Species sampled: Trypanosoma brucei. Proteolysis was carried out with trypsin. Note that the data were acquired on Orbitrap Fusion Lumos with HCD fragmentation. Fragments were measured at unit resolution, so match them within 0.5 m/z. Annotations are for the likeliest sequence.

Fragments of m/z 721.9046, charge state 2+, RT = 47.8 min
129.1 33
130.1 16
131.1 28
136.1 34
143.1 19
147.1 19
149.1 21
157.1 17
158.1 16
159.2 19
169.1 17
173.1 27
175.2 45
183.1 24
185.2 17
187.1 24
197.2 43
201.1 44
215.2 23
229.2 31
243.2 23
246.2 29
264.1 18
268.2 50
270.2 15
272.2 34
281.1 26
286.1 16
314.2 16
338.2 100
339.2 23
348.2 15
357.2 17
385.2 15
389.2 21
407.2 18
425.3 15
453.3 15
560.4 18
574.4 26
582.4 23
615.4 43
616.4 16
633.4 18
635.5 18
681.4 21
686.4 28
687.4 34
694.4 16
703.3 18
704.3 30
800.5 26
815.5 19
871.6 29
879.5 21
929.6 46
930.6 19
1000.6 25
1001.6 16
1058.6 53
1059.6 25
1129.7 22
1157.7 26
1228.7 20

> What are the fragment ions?
* 175.2 = y1
* 246.2 = y2
* 574.4 = y5
* 687.4 = y6
* 815.5 = y7
* 929.6 = y8
* 1058.6 = y9
* 1157.7 = y10
* 1228.7 = y11
* 215.2 = b2
* 286.1 = b3
* 385.2 = b4
* 157.1 = y1-H2O
* 229.2 = y2-NH3
* 197.2 = b2-H2O
* 268.2 = b3-H2O
* 187.1 = a2
* 357.2 = a4
* 930.6 = y8 isotope
* 1059.6 = y9 isotope

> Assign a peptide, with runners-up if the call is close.
1. LTAVENQLNTLAR [0.99]

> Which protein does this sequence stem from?
Flagellar attachment zone protein 1 conserved domain-containing protein (Tb07.28B13.760, Q57WE8), residues 2636 to 2648.